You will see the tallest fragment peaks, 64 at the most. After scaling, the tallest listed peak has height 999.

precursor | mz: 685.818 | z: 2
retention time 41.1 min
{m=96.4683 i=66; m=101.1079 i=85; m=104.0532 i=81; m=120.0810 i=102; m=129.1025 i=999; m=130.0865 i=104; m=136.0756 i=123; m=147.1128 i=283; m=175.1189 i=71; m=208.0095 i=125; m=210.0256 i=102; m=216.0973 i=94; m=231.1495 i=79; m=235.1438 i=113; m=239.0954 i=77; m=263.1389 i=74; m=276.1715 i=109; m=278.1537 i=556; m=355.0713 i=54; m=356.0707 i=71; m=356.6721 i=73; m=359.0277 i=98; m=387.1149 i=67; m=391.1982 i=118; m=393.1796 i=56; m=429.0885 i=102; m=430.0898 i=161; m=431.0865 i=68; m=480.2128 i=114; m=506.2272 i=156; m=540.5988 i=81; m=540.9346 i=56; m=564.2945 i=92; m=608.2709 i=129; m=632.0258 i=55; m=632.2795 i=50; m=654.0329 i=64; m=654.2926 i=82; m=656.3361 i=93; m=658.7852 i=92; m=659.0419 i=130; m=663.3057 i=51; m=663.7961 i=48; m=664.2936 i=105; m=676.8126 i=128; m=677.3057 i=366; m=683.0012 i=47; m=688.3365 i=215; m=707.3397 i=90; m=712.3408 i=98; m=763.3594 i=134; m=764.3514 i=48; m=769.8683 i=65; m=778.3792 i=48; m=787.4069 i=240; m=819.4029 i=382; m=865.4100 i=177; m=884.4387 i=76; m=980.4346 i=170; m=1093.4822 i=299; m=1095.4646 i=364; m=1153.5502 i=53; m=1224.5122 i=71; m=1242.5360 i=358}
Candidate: KFDDSAVQSDMK (99%)
Cleavages seen: 11 of 11 | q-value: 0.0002 | Precursor neutral mass: 1369.621 Da
Annotated peaks:
{m=96.4683 i=66 ?; m=101.1079 i=85 a1; m=104.0532 i=81 imm(M); m=120.0810 i=102 imm(F); m=129.1025 i=999 y1-H2O; m=130.0865 i=104 y1-NH3; m=136.0756 i=123 ?; m=147.1128 i=283 y1; m=175.1189 i=71 ?; m=208.0095 i=125 ?; m=210.0256 i=102 ?; m=216.0973 i=94 int. QS; m=231.1495 i=79 ?; m=235.1438 i=113 ?; m=239.0954 i=77 ?; m=263.1389 i=74 ?; m=276.1715 i=109 b2; m=278.1537 i=556 y2; m=355.0713 i=54 ?; m=356.0707 i=71 ?; m=356.6721 i=73 ?; m=359.0277 i=98 ?; m=387.1149 i=67 ?; m=391.1982 i=118 b3; m=393.1796 i=56 y3; m=429.0885 i=102 ?; m=430.0898 i=161 ?; m=431.0865 i=68 ?; m=480.2128 i=114 y4; m=506.2272 i=156 b4; m=540.5988 i=81 ?; m=540.9346 i=56 ?; m=564.2945 i=92 ?; m=608.2709 i=129 y5; m=632.0258 i=55 ?; m=632.2795 i=50 ?; m=654.0329 i=64 ?; m=654.2926 i=82 ?; m=656.3361 i=93 ?; m=658.7852 i=92 ?; m=659.0419 i=130 ?; m=663.3057 i=51 ?; m=663.7961 i=48 ?; m=664.2936 i=105 b6; m=676.8126 i=128 parent-H2O++; m=677.3057 i=366 parent-NH3++; m=683.0012 i=47 ?; m=688.3365 i=215 ?; m=707.3397 i=90 y6; m=712.3408 i=98 ?; m=763.3594 i=134 b7; m=764.3514 i=48 ?; m=769.8683 i=65 ?; m=778.3792 i=48 y7; m=787.4069 i=240 ?; m=819.4029 i=382 ?; m=865.4100 i=177 y8; m=884.4387 i=76 ?; m=980.4346 i=170 y9; m=1093.4822 i=299 b10; m=1095.4646 i=364 y10; m=1153.5502 i=53 ?; m=1224.5122 i=71 b11; m=1242.5360 i=358 y11}

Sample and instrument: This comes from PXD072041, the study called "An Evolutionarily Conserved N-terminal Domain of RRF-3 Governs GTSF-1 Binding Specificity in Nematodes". The study's record names Caenorhabditis briggsae and Pristionchus pacificus. The sample: material: whole animals (gravid adults); genotype: wild type; treatment: IgG control (rabbit IgG); time: adult; extract: immunoprecipitation. The protease here was trypsin. Fragment spectra were generated by HCD and measured on Q Exactive Plus.